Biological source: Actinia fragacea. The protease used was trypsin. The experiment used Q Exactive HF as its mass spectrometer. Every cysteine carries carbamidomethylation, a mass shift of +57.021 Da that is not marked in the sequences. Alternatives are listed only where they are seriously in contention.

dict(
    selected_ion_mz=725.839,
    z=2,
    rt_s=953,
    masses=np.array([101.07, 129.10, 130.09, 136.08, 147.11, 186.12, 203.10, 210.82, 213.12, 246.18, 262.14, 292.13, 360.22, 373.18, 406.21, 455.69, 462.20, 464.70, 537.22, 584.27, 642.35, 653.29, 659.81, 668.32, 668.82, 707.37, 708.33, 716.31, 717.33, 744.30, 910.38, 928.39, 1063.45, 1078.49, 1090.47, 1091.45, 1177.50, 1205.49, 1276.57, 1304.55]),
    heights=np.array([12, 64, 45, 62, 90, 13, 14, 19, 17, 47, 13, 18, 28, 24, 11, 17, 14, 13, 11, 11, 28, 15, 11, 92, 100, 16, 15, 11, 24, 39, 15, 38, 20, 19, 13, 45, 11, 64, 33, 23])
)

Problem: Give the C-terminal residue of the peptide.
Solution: Residue: lysine (K).

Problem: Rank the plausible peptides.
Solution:
1. DTRPNCPSYNVK (confidence 99%)

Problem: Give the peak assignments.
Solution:
| m/z | ion |
|---|---|
| 147.11 | y1 |
| 246.18 | y2 |
| 360.22 | y3 |
| 707.37 | y6 |
| 1078.49 | y9 |
| 668.32 | y11++ |
| 373.18 | b3 |
| 584.27 | b5 |
| 744.30 | b6 |
| 928.39 | b8 |
| 464.70 | b8++ |
| 1091.45 | b9 |
| 1205.49 | b10 |
| 1304.55 | b11 |
| 129.10 | y1-H2O |
| 130.09 | y1-NH3 |
| 659.81 | y11-NH3++ |
| 910.38 | b8-H2O |
| 455.69 | b8-H2O++ |
| 537.22 | b9-H2O++ |
| 716.31 | a6 |
| 1063.45 | a9 |
| 1177.50 | a10 |
| 1276.57 | a11 |
| 717.33 | precursor-NH3++ |
| 462.20 | int PSYN |
| 136.08 | immonium Y |
| 668.82 | y11++ iso1 |

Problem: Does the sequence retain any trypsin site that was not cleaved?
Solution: No missed cleavages.

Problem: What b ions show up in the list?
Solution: b3, b5, b6, b8, b9, b10 and b11.

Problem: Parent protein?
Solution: Hemicentin-1-like (LOC116296164, A0A6P8I5H0, Actinia tenebrosa), residues 141 to 152; number of other genes with the same peptide: 1.